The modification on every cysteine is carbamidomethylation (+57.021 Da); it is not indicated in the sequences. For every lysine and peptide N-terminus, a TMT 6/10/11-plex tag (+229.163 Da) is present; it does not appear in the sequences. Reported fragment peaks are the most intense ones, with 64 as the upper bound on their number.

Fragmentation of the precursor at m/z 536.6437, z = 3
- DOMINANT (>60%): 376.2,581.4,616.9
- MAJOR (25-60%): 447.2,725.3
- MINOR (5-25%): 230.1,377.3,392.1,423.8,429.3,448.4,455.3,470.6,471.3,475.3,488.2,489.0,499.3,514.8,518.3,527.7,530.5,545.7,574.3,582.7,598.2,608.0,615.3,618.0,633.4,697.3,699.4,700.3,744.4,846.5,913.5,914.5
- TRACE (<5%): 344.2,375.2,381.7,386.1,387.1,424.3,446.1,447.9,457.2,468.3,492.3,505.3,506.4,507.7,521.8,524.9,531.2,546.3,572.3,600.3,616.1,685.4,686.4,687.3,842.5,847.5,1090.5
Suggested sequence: VGDVVFEDAAK
Estimated probability: 99%
Not ruled out: none
Calculated monoisotopic mass: 1606.8972 Da | Matched intensity: 58% | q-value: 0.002 | Taxon: Escherichia coli | Termini: one end was not made by the enzyme | Order not fixed by the main ion series: V1-V4
Peak labels: 376.2 y1; 447.2 y2; 518.3 y3; 633.4 y4; 381.7 y5²⁺; 455.3 y6²⁺; 600.3 b4; 699.4 b5; 846.5 b6; 423.8 b6²⁺; 488.2 b7²⁺; 581.4 b9²⁺; 616.9 b10²⁺; 429.3 y2-H2O; 615.3 y4-H2O; 608.0 b10-H2O²⁺; 377.3 y1 13C; 700.3 b5 13C; 847.5 b6 13C

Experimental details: Organism(s): Escherichia coli. Recorded for this sample: strain: DH5-alpha; material: cell lysate digest; medium: LB broth. enzyme=trypsin. Setup: Orbitrap Fusion, CID. Fragment tolerance: 0.5 m/z.